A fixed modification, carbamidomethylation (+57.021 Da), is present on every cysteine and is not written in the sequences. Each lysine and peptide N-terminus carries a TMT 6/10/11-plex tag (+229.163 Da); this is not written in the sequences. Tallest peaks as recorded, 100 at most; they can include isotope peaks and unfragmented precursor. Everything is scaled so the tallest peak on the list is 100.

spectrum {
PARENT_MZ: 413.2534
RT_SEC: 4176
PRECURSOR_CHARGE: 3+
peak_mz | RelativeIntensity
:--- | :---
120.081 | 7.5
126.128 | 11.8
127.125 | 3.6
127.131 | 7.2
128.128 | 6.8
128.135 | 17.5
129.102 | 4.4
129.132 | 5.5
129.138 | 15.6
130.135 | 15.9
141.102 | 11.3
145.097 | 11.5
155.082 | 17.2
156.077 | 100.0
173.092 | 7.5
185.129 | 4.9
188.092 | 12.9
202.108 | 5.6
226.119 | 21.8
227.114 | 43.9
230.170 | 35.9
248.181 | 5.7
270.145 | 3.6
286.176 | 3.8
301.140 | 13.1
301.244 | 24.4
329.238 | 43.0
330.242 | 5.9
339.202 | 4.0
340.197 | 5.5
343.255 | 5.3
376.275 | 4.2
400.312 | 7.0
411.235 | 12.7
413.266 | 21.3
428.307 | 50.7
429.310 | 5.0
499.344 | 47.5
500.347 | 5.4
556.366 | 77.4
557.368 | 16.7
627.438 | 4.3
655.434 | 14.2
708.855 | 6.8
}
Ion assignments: 156.077 = y1; 227.114 = y2; 340.197 = y3; 411.235 = y4; 329.238 = b1; 428.307 = b2; 499.344 = b3; 556.366 = b4; 655.434 = b5; 301.244 = a1; 400.312 = a2; 627.438 = a5; 145.097 = int AT-CO; 155.082 = int AT-H2O; 173.092 = int AT; 185.129 = int AL; 286.176 = int TAL; 230.170 = intact tag; 126.128 = reporter; 127.125 = reporter; 127.131 = reporter; 128.128 = reporter; 128.135 = reporter; 129.132 = reporter; 129.138 = reporter; 130.135 = reporter; 330.242 = b1 isotope; 429.310 = b2 isotope; 500.347 = b3 isotope; 557.368 = b4 isotope
Best candidate: VVAGVATALAH (high)
Chemical formula: C53[13C]4H97N14[15N]O15
Bonds covered: 9 of 10
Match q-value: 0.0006
Observed mass: 1236.738 Da
Peptide ends: one end was not made by the enzyme
Stretches of unproven order: A6-T7

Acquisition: Sample from Mus musculus. Experimental condition: material: liver. Enzyme: trypsin. For these measurements the instrument was Q Exactive HF.